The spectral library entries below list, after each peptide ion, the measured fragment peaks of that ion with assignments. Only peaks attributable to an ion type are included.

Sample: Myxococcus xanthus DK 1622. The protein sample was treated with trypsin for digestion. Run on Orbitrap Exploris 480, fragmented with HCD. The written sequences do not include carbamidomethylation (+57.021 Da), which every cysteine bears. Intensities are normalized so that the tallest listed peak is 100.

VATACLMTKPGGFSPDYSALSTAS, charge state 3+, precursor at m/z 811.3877
	254.149=79% "b3-H2O"
	260.125=62% "y3-H2O"
	272.160=80% "b3"
	325.188=61% "b4-H2O"
	343.199=32% "b4"
	347.156=35% "y4-H2O"
	376.151=31% "PDY internal"
	446.208=43% "TACL internal"
	463.182=30% "SPDY internal"
	503.231=28% "b5"
	616.314=60% "b6"
	711.353=36% "b14++"
	747.356=47% "b7"
	817.387=71% "b16++"
	830.387=43% "b8-H2O"
	848.396=43% "b8"
	890.398=41% "b17-NH3++"
	898.918=44% "b17++"
	933.432=100% "b18-H2O++"
	942.439=47% "b18++"
	968.950=97% "b19-H2O++"
	976.498=69% "b9"
	977.947=43% "b19++"
	1421.697=68% "b14"
Match probability: 99%

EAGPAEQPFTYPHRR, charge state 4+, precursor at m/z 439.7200
	283.171=6% "y4++"
	298.140=6% "PAE internal"
	337.151=10% "b4-H2O"
	355.163=6% "b4"
	358.527=16% "y8+++"
	364.702=4% "y5++"
	408.186=7% "b5-H2O"
	415.226=19% "y6++"
	426.198=12% "b5"
	488.760=21% "y7++"
	528.777=5% "y8-NH3++"
	537.287=100% "y8++"
	548.306=8% "y4-NH3"
	555.246=4% "b6"
	565.330=3% "y4"
	592.804=14% "y9-NH3++"
	601.321=5% "y9++"
Match probability: 99%

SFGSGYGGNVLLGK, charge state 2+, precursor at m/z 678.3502
	284.197=15% "LLG internal"
	292.129=30% "b3"
	317.218=38% "y3"
	328.164=10% "GGNV internal"
	430.303=27% "y4"
	552.301=11% "y12-H2O++"
	700.446=16% "y7"
	757.457=99% "y8"
	920.524=33% "y9"
	977.540=49% "y10"
	1064.579=28% "y11"
	1103.596=11% "y12-H2O"
	1104.579=11% "y12-NH3"
	1121.595=100% "y12"
Match probability: 99%

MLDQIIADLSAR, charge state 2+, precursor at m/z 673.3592
	300.156=5% "IAD internal"
	333.190=4% "y3"
	357.179=19% "LDQ internal"
	360.161=10% "b3"
	446.272=17% "y4"
	470.260=5% "LDQI internal"
	484.782=5% "y9-H2O++"
	488.218=22% "b4"
	561.302=15% "y5"
	573.311=9% "a5"
	584.275=4% "b5-NH3"
	601.307=9% "b5"
	632.335=49% "y6"
	745.422=100% "y7"
	858.506=35% "y8"
	986.557=14% "y9"
	1084.562=7% "y10-NH3"
	1101.591=46% "y10"
	1214.669=5% "y11"
Match probability: 99%

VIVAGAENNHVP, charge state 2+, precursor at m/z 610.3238
	284.196=13% "IVA internal"
	299.170=10% "VAGA internal"
	312.229=80% "b3"
	341.218=7% "IVAG internal"
	351.175=9% "NHV internal"
	355.270=8% "a4"
	383.266=18% "b4"
	440.282=8% "b5"
	454.712=11% "y9++"
	465.220=16% "NNHV internal"
	466.232=7% "y4"
	503.251=10% "b10++"
	504.247=14% "y10++"
	580.282=10% "y5"
	601.812=7% "precursor-NH3++"
	709.332=15% "y6"
	780.361=12% "y7"
	820.369=7% "y8-NH3"
	837.384=80% "y8"
	891.396=10% "y9-NH3"
	908.422=100% "y9"
	990.464=11% "y10-NH3"
	1005.505=9% "b10"
	1007.488=83% "y10"
Match probability: 99%

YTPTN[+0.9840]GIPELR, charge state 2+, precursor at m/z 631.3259
	265.118=11% "b2"
	288.203=13% "y2"
	296.125=2% "PTN[+0.9840]-H2O internal"
	314.134=5% "PTN[+0.9840] internal"
	371.157=2% "PTN[+0.9840]G internal"
	450.741=4% "y8++"
	484.241=6% "PTN[+0.9840]GI internal"
	490.264=9% "y9-H2O++"
	497.271=2% "y4-NH3"
	499.270=100% "y9++"
	514.300=24% "y4"
	549.796=6% "y10++"
	622.320=6% "precursor-H2O++"
	627.384=3% "y5"
	684.405=20% "y6"
	781.416=2% "y7-H2O"
	799.431=51% "y7"
	882.473=3% "y8-H2O"
	900.480=31% "y8"
	979.526=3% "y9-H2O"
	997.532=40% "y9"
Match probability: 99%